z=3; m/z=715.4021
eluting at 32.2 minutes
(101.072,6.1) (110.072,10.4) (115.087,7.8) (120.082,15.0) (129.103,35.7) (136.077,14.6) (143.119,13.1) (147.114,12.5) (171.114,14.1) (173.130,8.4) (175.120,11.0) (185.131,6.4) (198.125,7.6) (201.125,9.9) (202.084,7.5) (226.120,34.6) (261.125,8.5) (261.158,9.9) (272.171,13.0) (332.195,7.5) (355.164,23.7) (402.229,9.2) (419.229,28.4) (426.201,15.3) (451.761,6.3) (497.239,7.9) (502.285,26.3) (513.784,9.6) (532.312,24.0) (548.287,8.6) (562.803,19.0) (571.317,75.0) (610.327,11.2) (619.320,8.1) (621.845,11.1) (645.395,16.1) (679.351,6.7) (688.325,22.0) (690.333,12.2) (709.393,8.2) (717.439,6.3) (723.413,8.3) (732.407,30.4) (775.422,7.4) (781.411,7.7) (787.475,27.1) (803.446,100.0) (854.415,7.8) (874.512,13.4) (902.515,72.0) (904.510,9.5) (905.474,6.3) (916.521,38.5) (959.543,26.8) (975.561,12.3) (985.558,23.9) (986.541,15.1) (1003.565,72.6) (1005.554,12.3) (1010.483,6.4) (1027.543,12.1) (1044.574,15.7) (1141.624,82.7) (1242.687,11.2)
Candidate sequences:
  LRYDALAVTPQEAAILSANK (confidence 99%)
Mods: none
Elemental formula: C95H158N26O30
Error: +9.7 ppm
Share of listed intensity explained: 81%
Backbone bonds with an ion: 15 of 19
Order taken from the database: L1-D4
Peak annotations: 101.072 -> immonium Q; 129.103 -> y1-H2O+; 136.077 -> immonium Y; 143.119 -> internal-AV-CO; 147.114 -> y1+; 171.114 -> internal-AV; 173.130 -> internal-VT-CO; 185.131 -> internal-AL; 198.125 -> internal-PQ-CO; 201.125 -> internal-VT; 226.120 -> internal-PQ; 261.158 -> y2+; 332.195 -> y3+; 355.164 -> internal-PQE; 402.229 -> b7++; 419.229 -> y4+; 426.201 -> internal-PQEA; 451.761 -> b8++; 497.239 -> internal-PQEAA; 502.285 -> b9++; 513.784 -> y10-H2O++; 532.312 -> y5+; 548.287 -> b4+; 562.803 -> y11-NH3++; 571.317 -> y11++; 610.327 -> internal-PQEAAI; 619.320 -> b5+; 621.845 -> y12++; 645.395 -> y6+; 709.393 -> precursor-H2O+++; 732.407 -> b6+; 787.475 -> y8+; 803.446 -> b7+; 902.515 -> b8+; 916.521 -> y9+; 985.558 -> b9-H2O+; 986.541 -> b9-NH3+; 1003.565 -> b9+; 1027.543 -> y10-NH3+; 1044.574 -> y10+; 1141.624 -> y11+; 1242.687 -> y12+

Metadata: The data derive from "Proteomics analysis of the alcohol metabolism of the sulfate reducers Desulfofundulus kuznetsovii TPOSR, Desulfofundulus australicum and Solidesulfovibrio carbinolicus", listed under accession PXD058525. Sample conditions: material: cells; genotype: wild type; treatment: electron donor: methanol; dose: 20 mM; medium: sulfate basal medium with cobalt and vitamin B12; time: mid-exponential phase. The protease here was trypsin. The instrument was Orbitrap Exploris 480, and the fragmentation method was HCD.